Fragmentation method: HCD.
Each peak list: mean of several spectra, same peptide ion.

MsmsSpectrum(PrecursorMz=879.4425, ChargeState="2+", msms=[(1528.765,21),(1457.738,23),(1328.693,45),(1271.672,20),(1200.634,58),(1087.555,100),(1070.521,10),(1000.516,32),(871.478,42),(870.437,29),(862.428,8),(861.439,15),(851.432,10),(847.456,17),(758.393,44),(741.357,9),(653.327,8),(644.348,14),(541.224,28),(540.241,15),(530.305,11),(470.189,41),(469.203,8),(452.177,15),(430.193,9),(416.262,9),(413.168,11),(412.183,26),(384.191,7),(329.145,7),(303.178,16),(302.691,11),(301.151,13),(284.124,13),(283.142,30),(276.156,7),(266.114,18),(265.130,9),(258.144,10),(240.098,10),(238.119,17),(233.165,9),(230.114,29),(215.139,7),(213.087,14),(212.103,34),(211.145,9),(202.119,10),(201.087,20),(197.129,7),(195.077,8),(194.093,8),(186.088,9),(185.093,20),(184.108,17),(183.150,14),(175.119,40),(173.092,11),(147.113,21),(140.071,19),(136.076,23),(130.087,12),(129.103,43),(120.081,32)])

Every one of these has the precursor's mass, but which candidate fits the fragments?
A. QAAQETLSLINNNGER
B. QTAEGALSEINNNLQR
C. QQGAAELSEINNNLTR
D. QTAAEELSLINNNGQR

Option B.

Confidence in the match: very high
Assigned peaks:
- y1, 175.119
- y2, 303.178
- y3, 416.262
- y4, 530.305
- y5, 644.348
- y7, 871.478
- y9, 1087.555
- y10, 1200.634
- y11, 1271.672
- y12, 1328.693
- y13, 1457.738
- y14, 1528.765
- b2, 230.114
- b3, 301.151
- b4, 430.193
- y9-NH3, 1070.521
- b2-H2O, 212.103
- b2-NH3, 213.087
- b3-H2O, 283.142
- b3-NH3, 284.124
- b4-H2O, 412.183
- b4-NH3, 413.168
- b5-H2O, 469.203
- b5-NH3, 470.189
- b6-H2O, 540.241
- b6-NH3, 541.224
- b7-H2O, 653.327
- a2, 202.119
- p-H2O²⁺, 870.437
- TA internal, 173.092
- AE internal, 201.087
- AEGA internal, 329.145